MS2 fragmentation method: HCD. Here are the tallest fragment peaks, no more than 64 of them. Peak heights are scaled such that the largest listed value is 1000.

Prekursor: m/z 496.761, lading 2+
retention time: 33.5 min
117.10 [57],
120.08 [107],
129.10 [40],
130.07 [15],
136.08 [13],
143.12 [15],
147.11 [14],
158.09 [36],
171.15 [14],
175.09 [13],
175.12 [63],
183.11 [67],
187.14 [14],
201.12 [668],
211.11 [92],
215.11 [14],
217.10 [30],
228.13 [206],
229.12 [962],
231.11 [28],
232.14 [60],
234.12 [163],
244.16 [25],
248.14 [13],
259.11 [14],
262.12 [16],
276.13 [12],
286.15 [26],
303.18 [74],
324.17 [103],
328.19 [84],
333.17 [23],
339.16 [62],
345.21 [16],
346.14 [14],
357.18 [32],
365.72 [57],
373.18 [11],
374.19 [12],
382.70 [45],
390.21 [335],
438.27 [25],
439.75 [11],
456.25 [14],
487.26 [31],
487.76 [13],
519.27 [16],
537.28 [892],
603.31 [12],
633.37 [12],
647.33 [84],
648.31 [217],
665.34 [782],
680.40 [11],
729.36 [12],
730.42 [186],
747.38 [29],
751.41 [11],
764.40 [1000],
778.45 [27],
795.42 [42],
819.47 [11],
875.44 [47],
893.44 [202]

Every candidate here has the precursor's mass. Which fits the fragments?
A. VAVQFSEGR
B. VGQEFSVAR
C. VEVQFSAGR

Chosen: C (VEVQFSAGR). Matched b and y ions per candidate: 3 for A, 3 for B and 14 for C.

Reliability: almost certain, 99%
Fragment ions: 120.08 immonium F; 158.09 y1-NH3; 175.12 y1; 201.12 a2; 211.11 b2-H2O; 215.11 y2-NH3; 228.13 internal-VQ; 229.12 b2; 232.14 y2; 248.14 internal-QF-CO; 276.13 internal-QF; 286.15 y3-NH3; 303.18 y3; 324.17 y6-H2O++; 328.19 b3; 333.17 y6++; 339.16 internal-EVQ-H2O; 357.18 internal-EVQ; 373.18 y4-NH3; 374.19 y7-NH3++; 382.70 y7++; 390.21 y4; 456.25 b4; 487.76 prec-H2O++; 519.27 y5-H2O; 537.28 y5; 603.31 b5; 647.33 y6-H2O; 648.31 y6-NH3; 665.34 y6; 747.38 y7-NH3; 764.40 y7; 875.44 y8-H2O; 893.44 y8